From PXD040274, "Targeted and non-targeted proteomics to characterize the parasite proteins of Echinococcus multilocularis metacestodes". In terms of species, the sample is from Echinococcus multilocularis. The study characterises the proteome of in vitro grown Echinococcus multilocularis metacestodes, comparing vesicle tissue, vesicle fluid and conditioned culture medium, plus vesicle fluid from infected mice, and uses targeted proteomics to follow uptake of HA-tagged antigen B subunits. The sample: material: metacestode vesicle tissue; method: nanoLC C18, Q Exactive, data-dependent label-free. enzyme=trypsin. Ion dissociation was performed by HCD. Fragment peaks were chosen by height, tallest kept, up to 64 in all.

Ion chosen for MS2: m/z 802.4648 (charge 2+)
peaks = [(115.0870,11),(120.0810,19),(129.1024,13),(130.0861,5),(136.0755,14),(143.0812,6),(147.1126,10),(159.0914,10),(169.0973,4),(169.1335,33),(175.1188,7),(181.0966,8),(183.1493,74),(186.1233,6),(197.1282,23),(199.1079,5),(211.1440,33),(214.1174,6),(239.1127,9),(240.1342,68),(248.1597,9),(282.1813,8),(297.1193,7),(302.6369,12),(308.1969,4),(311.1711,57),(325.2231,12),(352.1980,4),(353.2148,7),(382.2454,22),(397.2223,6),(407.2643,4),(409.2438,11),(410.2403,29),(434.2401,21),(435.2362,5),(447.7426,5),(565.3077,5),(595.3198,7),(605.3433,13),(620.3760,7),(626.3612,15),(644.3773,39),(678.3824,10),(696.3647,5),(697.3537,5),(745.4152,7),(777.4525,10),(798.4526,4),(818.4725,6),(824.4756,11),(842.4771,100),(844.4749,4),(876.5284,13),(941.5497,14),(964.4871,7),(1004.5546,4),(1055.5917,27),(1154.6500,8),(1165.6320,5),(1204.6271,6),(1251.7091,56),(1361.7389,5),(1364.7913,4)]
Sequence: AAPLPVNVPTPIWTK (prob. 99%)
Modified residues: none | Calculated monoisotopic mass: 1602.9134 Da | Precursor error: +1.0 ppm | Explained intensity: 77% | Cleavages seen: 11 of 14 | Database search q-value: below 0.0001 | Protein: Rab protein geranylgeranyltransferase component (EmuJ_000522400, A0A068Y0F8) | Observed mass: 1602.915 Da | Residues whose order the peaks leave open: P9-T10, P11-I12
Peak identities: 115.0870 (a2) | 129.1024 (y1-H2O) | 130.0861 (y1-NH3) | 143.0812 (b2) | 147.1126 (y1) | 159.0914 (imm. W) | 169.0973 (int AP) | 169.1335 (int PV-CO) | 181.0966 (int PT-H2O) | 183.1493 (int PL-CO) | 186.1233 (int VN-CO) | 197.1282 (int PV) | 199.1079 (int PT) | 211.1440 (int PL) | 214.1174 (int VN) | 240.1342 (b3) | 248.1597 (y2) | 282.1813 (int APL) | 308.1969 (int PLP) | 311.1711 (int PVN) | 325.2231 (a4) | 353.2148 (b4) | 397.2223 (int PIW) | 407.2643 (int PLPV) | 409.2438 (int PTPI) | 410.2403 (int PVNV) | 434.2401 (y3) | 595.3198 (int PTPIW) | 620.3760 (int PLPVNV) | 626.3612 (y11++) | 644.3773 (y5) | 842.4771 (y7) | 941.5497 (y8) | 1055.5917 (y9) | 1154.6500 (y10) | 1251.7091 (y11) | 1364.7913 (y12)